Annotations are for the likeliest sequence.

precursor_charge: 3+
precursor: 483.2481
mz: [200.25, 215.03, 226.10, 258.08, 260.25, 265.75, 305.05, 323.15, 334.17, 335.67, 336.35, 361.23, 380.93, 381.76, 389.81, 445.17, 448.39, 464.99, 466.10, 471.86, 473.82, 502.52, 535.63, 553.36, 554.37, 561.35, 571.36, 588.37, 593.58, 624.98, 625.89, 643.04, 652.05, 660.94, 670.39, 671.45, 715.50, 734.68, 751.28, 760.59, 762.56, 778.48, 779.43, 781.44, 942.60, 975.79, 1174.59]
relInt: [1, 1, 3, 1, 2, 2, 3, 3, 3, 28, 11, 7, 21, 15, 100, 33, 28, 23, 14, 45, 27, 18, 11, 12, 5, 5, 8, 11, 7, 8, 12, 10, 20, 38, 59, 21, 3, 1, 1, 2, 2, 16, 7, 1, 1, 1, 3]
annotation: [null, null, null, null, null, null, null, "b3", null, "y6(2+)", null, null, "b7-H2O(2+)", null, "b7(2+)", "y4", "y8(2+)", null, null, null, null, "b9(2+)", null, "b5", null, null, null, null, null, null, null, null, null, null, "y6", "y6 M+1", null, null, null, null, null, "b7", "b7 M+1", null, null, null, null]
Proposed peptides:
1) KGHETPQPQPNSK [fairly confident]
Modifications: none; Calculated mass: 1446.7215 Da; Cleavages seen: 4 of 12; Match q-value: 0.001; Neutral mass: 1446.722 Da

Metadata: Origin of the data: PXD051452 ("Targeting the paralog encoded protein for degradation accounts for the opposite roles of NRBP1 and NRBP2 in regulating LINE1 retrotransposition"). The sample material stems from Homo sapiens. Sample conditions: strain: MCF-7; material: cells; extract: immunoprecipitate, in-gel trypsin digest. Protease: trypsin. Fragment masses are of low resolution, good to about 0.5 m/z.